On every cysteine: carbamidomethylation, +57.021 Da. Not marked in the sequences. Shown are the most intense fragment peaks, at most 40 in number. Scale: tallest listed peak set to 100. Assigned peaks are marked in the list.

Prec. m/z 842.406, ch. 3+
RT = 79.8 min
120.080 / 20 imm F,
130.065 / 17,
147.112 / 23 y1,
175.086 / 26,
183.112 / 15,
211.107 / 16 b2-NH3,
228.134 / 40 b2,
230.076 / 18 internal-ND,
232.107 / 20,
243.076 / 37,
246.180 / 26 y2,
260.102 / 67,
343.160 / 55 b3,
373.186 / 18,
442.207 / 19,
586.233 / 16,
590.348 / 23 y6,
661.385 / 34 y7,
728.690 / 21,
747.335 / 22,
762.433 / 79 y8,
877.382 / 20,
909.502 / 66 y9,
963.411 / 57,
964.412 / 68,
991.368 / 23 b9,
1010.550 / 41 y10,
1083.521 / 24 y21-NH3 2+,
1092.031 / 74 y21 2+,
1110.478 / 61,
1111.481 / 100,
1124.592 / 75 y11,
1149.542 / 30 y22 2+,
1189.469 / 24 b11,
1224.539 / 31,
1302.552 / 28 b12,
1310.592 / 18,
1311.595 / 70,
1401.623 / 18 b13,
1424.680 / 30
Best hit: INDPDANNDPTLVNTFTASSAVVK plus a sodium ion in place of a proton (+21.982 Da), site not determined
Match confidence: 0.90
Other candidates: none close

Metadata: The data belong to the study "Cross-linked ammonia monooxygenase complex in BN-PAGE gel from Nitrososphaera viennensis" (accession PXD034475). The sample was taken from Nitrososphaera viennensis EN76. Sample conditions: strain: EN76; material: membrane protein complex (ammonia monooxygenase band); treatment: DSSO cross-linking; medium: freshwater medium with ammonium chloride and pyruvate, continuous culture; extract: DDM membrane extract, BN-PAGE band 7. Proteins were cut into peptides with trypsin. Data were collected with HCD fragmentation on Q Exactive HF.